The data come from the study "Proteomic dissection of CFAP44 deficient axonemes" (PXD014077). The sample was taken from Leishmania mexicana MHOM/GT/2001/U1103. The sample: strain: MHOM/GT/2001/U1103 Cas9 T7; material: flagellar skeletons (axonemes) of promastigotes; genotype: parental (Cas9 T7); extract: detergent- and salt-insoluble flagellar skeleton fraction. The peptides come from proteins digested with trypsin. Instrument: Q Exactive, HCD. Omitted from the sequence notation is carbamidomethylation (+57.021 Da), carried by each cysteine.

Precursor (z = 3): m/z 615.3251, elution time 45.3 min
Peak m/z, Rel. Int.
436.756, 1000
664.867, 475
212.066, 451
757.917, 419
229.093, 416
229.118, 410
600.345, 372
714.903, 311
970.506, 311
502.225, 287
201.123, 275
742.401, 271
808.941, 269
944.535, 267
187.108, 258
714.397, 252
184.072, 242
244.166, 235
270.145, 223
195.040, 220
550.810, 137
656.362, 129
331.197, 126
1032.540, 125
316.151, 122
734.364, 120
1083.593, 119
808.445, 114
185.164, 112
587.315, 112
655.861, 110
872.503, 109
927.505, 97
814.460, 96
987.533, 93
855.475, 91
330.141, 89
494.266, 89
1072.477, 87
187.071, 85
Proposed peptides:
#1 NNTSVEVIDLSGNRIGR: 99%
Molecular formula: C75H130N26O28 | Theoretical neutral mass: 1842.9548 Da | Error: -0.7 ppm | Share of listed intensity explained: 70% | Bonds covered: 8 of 16 | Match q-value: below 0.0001 | Source protein: Paraflagellar rod component (LMXM_36_4230, E9ATK7) | Residues: 647-663 | Protein's organism: Leishmania mexicana | Residues whose order the peaks leave open: L10-R17
Peak labels:
y8^2 436.756
y12^2 664.867
b2-17 212.066
y14^2 757.917
b2 229.093
int(VE) 229.118
y11^2 600.345
y13^2 isotope 714.903
y9-17 970.506
int(LS) 201.123
y7-17 742.401
int(SV) 187.108
y13^2 714.397
y10^2 550.810
y12-18^2 isotope 656.362
int(SVE) 316.151
y10-17 1083.593
y15^2 808.445
y12-18^2 655.861
y8 872.503
y9 987.533
y8-17 855.475
b3 330.141
y9^2 494.266